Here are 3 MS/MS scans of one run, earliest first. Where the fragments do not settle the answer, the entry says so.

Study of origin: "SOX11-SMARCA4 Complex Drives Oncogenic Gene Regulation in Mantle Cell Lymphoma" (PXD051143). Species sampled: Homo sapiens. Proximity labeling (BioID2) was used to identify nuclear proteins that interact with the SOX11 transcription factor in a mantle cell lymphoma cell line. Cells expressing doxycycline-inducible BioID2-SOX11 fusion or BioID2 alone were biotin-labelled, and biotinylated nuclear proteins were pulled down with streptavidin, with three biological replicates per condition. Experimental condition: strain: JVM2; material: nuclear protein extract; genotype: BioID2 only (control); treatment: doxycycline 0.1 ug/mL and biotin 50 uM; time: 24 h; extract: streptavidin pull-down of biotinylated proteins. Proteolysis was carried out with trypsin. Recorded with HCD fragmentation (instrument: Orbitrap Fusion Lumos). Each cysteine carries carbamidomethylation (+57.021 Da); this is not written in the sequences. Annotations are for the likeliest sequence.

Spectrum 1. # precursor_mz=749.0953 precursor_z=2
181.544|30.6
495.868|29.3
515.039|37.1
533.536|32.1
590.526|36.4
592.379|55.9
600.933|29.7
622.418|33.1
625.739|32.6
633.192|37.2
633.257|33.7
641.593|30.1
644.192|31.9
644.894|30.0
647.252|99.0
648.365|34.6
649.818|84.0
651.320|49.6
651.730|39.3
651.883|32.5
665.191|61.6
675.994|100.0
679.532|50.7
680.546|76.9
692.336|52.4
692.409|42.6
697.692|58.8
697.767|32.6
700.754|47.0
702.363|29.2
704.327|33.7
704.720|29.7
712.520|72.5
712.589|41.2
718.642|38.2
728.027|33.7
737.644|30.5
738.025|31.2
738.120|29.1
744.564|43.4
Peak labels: nothing assigned
Peptide: none found
Neutral mass: 1496.176 Da

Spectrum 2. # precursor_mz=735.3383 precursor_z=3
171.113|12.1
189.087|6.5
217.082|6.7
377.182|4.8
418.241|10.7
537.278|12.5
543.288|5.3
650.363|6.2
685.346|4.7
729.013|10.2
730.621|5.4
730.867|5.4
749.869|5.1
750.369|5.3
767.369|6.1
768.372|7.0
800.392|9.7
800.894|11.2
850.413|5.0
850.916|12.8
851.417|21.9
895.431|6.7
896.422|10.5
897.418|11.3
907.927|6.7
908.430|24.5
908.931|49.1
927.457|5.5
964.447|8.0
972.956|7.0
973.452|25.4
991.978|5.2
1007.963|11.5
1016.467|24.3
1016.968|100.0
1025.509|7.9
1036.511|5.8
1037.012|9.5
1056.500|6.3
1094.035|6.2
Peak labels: nothing assigned
Peptide: unassigned
Neutral mass: 2202.993 Da

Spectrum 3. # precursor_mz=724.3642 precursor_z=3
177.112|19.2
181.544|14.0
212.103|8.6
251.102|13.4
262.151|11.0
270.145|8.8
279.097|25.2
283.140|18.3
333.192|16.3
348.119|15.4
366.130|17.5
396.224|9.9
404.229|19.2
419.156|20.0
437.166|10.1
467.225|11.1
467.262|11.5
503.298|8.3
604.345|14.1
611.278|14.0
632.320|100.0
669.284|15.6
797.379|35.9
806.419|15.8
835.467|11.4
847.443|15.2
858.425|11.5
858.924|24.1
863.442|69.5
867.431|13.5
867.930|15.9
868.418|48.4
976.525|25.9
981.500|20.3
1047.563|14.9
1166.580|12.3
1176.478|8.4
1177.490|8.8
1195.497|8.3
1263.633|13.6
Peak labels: nothing assigned
Peptide: unknown
Neutral mass: 2170.071 Da